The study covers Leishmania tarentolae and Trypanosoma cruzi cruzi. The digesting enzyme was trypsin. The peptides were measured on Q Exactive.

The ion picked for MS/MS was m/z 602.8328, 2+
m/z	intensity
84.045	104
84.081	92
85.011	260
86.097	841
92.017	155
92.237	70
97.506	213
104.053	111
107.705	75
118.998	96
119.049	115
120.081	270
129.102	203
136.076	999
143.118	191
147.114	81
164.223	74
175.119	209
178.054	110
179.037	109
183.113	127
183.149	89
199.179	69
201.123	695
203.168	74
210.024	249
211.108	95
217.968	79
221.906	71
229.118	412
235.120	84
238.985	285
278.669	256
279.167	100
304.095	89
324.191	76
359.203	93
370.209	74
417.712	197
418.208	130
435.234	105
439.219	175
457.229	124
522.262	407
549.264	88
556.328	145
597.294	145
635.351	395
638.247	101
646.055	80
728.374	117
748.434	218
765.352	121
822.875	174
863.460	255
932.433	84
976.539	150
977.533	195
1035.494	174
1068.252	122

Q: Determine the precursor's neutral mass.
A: It is 1203.651 Da, since (m/z − 1.00728) × 2 gives that value.

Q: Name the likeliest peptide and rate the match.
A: EVLDLISPRY [secure]

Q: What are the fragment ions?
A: y3+ +PRY (435.234), y4+ +S (522.262), y5+ +I (635.351), y6+ +L (748.434), y7+ +D (863.460), y8+ +L (976.539), b2+ +EV (229.118), b4+ +LD (457.229), y3-NH3+ (418.208), b2-H2O+ (211.108), b3-H2O+ (324.191), b4-H2O+ (439.219), a2+ (201.123), immonium E-H2O (84.045), immonium L/I (86.097), immonium Y (136.076)